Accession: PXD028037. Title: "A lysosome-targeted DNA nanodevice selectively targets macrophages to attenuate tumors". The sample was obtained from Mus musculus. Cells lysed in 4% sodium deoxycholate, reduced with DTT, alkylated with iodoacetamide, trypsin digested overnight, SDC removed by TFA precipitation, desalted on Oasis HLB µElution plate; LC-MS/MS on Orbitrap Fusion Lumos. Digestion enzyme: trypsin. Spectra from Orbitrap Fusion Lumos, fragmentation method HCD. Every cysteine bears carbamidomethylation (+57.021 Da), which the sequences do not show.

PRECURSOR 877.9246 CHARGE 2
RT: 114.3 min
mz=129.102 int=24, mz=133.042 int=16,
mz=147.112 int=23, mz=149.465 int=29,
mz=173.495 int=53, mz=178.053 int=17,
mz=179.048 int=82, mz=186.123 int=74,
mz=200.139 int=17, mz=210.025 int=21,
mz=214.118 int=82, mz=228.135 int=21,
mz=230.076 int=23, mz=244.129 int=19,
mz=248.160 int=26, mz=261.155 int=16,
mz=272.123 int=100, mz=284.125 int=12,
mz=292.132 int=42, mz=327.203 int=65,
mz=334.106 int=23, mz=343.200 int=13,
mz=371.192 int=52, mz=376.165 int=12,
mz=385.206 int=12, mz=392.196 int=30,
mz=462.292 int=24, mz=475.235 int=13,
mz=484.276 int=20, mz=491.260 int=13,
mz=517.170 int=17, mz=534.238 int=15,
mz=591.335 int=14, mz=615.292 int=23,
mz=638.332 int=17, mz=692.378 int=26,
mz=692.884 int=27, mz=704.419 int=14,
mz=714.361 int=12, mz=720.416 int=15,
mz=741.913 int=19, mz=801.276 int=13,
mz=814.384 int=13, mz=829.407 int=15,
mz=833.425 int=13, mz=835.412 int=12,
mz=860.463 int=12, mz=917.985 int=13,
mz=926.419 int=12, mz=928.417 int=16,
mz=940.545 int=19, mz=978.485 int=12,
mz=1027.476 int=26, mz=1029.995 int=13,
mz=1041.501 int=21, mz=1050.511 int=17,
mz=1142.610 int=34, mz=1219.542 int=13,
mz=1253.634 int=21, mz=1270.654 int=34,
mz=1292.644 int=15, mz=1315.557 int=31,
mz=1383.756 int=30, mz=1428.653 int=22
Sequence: NVILCQTCQFVMNK, near certain, 99%
Modifications: only the fixed ones | Calculated monoisotopic mass: 1753.8314 Da | Intensity explained: 29% | Bonds covered: 10 of 13 | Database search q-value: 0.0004 | Protein: Prosaposin (Psap, Q61207) | Protein positions: 313-326 | Specificity: one end was not made by the enzyme | Residues the ladder does not order: N1-V2, C5-Q6, C8-Q9
Fragment assignments: 129.102 (y1-H2O), 133.042 (imm C(cam)), 147.112 (y1), 186.123 (a2), 214.118 (b2), 244.129 (y2-NH3), 261.155 (y2), 327.203 (b3), 392.196 (y3), 491.260 (y4), 638.332 (y5), 926.419 (y7), 1027.476 (y8), 1315.557 (y10), 1428.653 (y11)